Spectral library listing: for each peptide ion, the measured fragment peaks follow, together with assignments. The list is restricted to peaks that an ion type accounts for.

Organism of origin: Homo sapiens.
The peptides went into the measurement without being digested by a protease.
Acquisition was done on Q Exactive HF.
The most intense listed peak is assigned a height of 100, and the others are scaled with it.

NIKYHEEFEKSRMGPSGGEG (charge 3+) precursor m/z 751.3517
BEGIN PEAKS
187.071;39 "y2-H2O"
200.139;100 "a2"
228.134;18 "b2"
244.095;9 "y3-H2O"
301.129;13 "int. YH"
457.720;10 "b7(2+)"
501.266;9 "b4-H2O"
503.218;9 "y6"
560.227;12 "y7"
675.634;12 "y18(3+)"
713.332;10 "y19(3+)"
734.344;16 "y14(2+)"
745.692;19 "parent-NH3(3+)"
798.845;12 "y15(2+)"
847.377;11 "y9"
858.381;10 "y16-H2O(2+)"
867.383;42 "y16(2+)"
934.421;32 "y10"
940.425;11 "y17-NH3(2+)"
948.900;43 "y17(2+)"
949.406;58 "y17(2+) 13C"
1003.966;12 "y18-H2O(2+)"
1004.440;12 "y18-NH3(2+)"
1012.943;73 "y18(2+)"
1024.504;11 "b18(2+)"
1062.492;22 "y11"
1190.541;9 "b9"
1191.537;13 "y12"
1338.567;14 "y13"
1467.621;13 "y14"
END PEAKS
Probability correct: 0.99

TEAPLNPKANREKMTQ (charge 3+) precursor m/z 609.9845
BEGIN PEAKS
130.050;9 "y1-NH3"
141.102;5 "int. AP-CO"
147.077;11 "y1"
169.097;8 "int. AP"
183.149;11 "int. PL-CO"
203.103;74 "a2"
211.145;12 "int. PL"
213.086;5 "b2-H2O"
231.097;100 "b2"
248.124;10 "y2"
302.132;12 "b3"
325.188;20 "int. PLN"
396.224;8 "int. APLN"
509.608;29 "y13(3+)"
533.288;13 "y14(3+)"
601.824;28 "y10(2+)"
650.328;8 "y11-NH3(2+)"
658.841;29 "y11(2+)"
715.378;14 "y12(2+)"
755.395;14 "y13-NH3(2+)"
763.912;81 "y13(2+)"
764.404;58 "y13(2+) 13C"
764.893;22 "y13(2+) 13C2"
790.918;12 "b14(2+)"
799.429;72 "y14(2+)"
855.413;6 "y15-NH3(2+)"
863.942;7 "y15(2+)"
906.428;6 "y7"
977.480;12 "y8"
1202.641;31 "y10"
END PEAKS
Probability correct: 0.99